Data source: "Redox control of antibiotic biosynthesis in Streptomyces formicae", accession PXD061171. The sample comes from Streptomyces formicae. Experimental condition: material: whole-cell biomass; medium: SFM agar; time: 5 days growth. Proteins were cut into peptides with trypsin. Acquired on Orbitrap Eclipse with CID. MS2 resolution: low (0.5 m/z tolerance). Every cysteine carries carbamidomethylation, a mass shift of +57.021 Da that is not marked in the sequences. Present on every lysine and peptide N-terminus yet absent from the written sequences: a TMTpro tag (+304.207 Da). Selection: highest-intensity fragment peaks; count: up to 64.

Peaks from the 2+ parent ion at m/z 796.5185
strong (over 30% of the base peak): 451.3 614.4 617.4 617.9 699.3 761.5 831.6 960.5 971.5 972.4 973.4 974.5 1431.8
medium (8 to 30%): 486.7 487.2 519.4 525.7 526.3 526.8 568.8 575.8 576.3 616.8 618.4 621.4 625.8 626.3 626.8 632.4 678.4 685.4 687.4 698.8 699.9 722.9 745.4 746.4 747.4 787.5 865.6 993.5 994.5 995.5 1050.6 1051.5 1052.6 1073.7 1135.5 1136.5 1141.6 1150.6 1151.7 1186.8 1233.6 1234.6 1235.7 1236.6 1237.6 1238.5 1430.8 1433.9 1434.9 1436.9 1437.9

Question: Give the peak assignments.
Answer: 451.3 [y1]; 519.4 [b2]; 614.4 [b3-H2O]; 621.4 [y3]; 632.4 [b3]; 761.5 [b4]; 787.5 [prec-H2O++]; 831.6 [y5]; 960.5 [y6]; 971.5 [b6]; 1073.7 [y7]; 1141.6 [b8]; 1186.8 [y8]

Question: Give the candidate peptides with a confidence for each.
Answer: TILEPLGLK
Certainty: very strong

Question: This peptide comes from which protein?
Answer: Beta-lactamase-related domain-containing protein (KY5_0637, A0A291Q2D5), residues 206 to 214.

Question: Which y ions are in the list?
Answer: y1, y3, y5, y6, y7 and y8.